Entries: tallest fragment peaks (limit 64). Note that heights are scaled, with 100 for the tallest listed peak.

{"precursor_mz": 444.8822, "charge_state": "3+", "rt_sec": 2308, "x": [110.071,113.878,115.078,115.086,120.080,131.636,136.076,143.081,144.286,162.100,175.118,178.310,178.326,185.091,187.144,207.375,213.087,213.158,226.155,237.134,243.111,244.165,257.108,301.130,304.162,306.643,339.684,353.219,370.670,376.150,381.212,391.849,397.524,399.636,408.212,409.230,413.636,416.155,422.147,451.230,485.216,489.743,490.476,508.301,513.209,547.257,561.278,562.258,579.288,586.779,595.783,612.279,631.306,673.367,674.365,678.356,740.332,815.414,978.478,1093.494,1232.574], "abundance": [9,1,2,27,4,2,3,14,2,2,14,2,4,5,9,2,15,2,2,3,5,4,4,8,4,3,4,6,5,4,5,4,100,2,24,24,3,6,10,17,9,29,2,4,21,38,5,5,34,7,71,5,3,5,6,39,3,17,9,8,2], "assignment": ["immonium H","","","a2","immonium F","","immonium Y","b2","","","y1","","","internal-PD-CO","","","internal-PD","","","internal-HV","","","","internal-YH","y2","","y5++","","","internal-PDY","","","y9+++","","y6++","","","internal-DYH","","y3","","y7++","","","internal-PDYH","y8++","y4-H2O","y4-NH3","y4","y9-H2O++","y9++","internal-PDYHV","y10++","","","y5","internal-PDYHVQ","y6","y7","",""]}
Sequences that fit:
1. AAPDYHVQFER [99%]
Modified residues: none
Molecular formula: C60H85N17O18
Theoretical neutral mass: 1331.6258 Da
Precursor error: -0.8 ppm
Share of listed intensity explained: 79%
Cleavages seen: 10 of 10
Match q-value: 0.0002
Order not fixed by the main ion series: none

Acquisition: Species listed for the study: Yarrowia lipolytica and Rhodotorula toruloides. The digest was prepared with trypsin. Ions fragmented via HCD.